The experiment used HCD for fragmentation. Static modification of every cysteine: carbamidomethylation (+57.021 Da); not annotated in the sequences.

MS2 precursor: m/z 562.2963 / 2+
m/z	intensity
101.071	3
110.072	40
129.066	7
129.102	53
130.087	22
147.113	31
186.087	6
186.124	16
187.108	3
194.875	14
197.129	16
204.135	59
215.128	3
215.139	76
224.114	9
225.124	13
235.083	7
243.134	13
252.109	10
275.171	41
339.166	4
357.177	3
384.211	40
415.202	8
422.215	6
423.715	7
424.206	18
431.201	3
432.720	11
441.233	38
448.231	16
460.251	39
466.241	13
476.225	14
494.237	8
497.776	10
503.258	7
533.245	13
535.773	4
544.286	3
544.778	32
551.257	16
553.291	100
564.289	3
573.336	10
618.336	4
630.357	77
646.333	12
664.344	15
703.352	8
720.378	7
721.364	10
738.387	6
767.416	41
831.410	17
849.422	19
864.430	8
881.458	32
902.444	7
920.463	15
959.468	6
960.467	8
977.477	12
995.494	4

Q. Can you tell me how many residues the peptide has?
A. Peptide length = 11 residues.

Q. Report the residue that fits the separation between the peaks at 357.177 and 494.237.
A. The spacing of 137.060 matches histidine (H), whose residue mass is 137.059.

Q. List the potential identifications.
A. EINHGIGQAGK
Conf.: 99%
Other candidates: -

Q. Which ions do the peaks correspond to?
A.
m/z 553.291: prec-H2O^2+
m/z 630.357: y7
m/z 215.139: a2
m/z 204.135: y2
m/z 129.102: y1-H2O
m/z 275.171: y3
m/z 767.416: y8
m/z 384.211: y8^2+
m/z 110.072: Imm-H
m/z 460.251: y5
m/z 441.233: y9^2+
m/z 881.458: y9
m/z 147.113: y1
m/z 130.087: y1-NH3
m/z 849.422: b8
m/z 831.410: b8-H2O
m/z 186.124: y2-H2O
m/z 551.257: b5
m/z 920.463: b9
m/z 664.344: b6
m/z 476.225: b4-H2O
m/z 466.241: a4
m/z 533.245: b5-H2O
m/z 225.124: b2-H2O
m/z 243.134: b2
m/z 977.477: b10
m/z 646.333: b6-H2O
m/z 432.720: y9-NH3^2+
m/z 573.336: y6
m/z 252.109: int. NH
m/z 721.364: b7
m/z 497.776: y10^2+
m/z 224.114: int. NH-CO
m/z 864.430: y9-NH3
m/z 494.237: b4
m/z 703.352: b7-H2O
m/z 129.066: int. AG
m/z 902.444: b9-H2O
m/z 186.087: int. GQ
m/z 422.215: int. INHG
m/z 959.468: b10-H2O
m/z 339.166: b3-H2O
m/z 357.177: b3
m/z 187.108: y2-NH3
m/z 101.071: Imm-Q

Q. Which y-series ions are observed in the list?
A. y1, y2, y3, y5, y6, y7, y8, y9 and y10.

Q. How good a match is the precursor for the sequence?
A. Expected m/z 562.2964; deviation -0.1 ppm.